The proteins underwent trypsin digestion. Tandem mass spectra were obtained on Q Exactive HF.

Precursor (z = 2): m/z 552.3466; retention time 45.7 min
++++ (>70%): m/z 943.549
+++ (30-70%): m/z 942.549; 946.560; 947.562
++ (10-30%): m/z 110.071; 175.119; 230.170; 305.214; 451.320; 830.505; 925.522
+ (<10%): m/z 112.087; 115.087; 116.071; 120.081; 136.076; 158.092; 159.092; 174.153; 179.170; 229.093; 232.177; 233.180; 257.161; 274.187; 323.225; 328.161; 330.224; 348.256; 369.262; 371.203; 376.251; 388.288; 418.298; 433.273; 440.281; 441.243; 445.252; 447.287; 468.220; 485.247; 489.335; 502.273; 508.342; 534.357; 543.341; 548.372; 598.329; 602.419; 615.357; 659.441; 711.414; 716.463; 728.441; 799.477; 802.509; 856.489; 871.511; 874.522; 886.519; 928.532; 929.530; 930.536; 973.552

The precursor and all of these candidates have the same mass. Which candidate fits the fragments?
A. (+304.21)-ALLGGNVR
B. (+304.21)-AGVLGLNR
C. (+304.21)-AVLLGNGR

A fits best. Compare the matched b and y ions: 12 for A, 4 for B and 3 for C.

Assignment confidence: 99%
Ions assigned:
- 175.12: y1
- 274.19: y2
- 445.25: y4
- 502.27: y5
- 615.36: y6
- 728.44: y7
- 376.25: b1
- 489.34: b2
- 602.42: b3
- 659.44: b4
- 716.46: b5
- 830.51: b6
- 158.09: y1-NH3
- 257.16: y2-NH3
- 371.20: y3-NH3
- 485.25: y5-NH3
- 598.33: y6-NH3
- 711.41: y7-NH3
- 348.26: a1
- 802.51: a6
- 543.34: precursor-H2O++
- 112.09: immonium R-NH3
- 305.21: tag ion